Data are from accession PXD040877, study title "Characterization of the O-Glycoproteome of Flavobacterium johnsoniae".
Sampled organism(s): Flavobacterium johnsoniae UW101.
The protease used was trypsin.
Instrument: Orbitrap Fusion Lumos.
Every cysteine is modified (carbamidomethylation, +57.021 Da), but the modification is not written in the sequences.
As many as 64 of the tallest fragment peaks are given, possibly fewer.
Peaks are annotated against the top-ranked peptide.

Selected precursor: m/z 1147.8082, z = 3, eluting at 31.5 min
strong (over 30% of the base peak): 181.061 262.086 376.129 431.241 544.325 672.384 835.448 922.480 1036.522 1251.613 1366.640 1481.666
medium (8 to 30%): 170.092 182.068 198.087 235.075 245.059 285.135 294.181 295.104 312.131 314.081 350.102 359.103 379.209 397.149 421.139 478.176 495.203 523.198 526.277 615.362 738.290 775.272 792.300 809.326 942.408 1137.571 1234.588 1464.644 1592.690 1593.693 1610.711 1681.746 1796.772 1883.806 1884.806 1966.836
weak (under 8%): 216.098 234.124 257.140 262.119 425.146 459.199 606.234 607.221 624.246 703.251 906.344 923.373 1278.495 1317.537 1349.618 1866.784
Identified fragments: 198.087 [b2-CH4SO], 216.098 [int TN], 234.124 [int NF-CO], 235.075 [int M(ox)S], 245.059 [b2-NH3], 257.140 [int HF-CO], 262.086 [b2], 262.119 [int NF], 285.135 [int HF], 294.181 [y2], 312.131 [b3-CH4SO], 350.102 [int M(ox)SD], 359.103 [b3-NH3], 376.129 [b3], 379.209 [int GALH], 421.139 [int M(ox)SDA], 431.241 [y3], 459.199 [b4-CH4SO], 495.203 [a4], 523.198 [b4], 544.325 [y4], 606.234 [b5-H2O], 607.221 [b5-NH3], 615.362 [y5], 624.246 [b5], 672.384 [y6], 738.290 [b6], 792.300 [b7-NH3], 809.326 [b7], 835.448 [y7], 906.344 [b8-NH3], 922.480 [y8], 923.373 [b8], 942.408 [y17²⁺], 1036.522 [y9], 1137.571 [y10], 1234.588 [y11-NH3], 1251.613 [y11], 1349.618 [y12-NH3], 1366.640 [y12], 1464.644 [y13-NH3], 1481.666 [y13], 1592.690 [y14-H2O], 1593.693 [y14-NH3], 1610.711 [y14], 1681.746 [y15], 1796.772 [y16], 1866.784 [y17-NH3], 1883.806 [y17], 1884.806 [y17 isotope], 1966.836 [y18-CH4SO]
Putative peptide: NM(ox)NFTNANNSSTVM(ox)SDAEDDNTNSYGALHFK
How sure: confident
Chemical formula: C140H209N41O57S2; Calculated mass: 3440.4157 Da; Precursor mass error: -3.8 ppm; Matched intensity: 87%; Bond coverage: 23 of 30; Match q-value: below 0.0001; Protein: Conserved repeat domain protein (Fjoh_2687, A5FGF2); Protein positions: 422-452; Organism: Flavobacterium johnsoniae; Observed mass: 3440.403 Da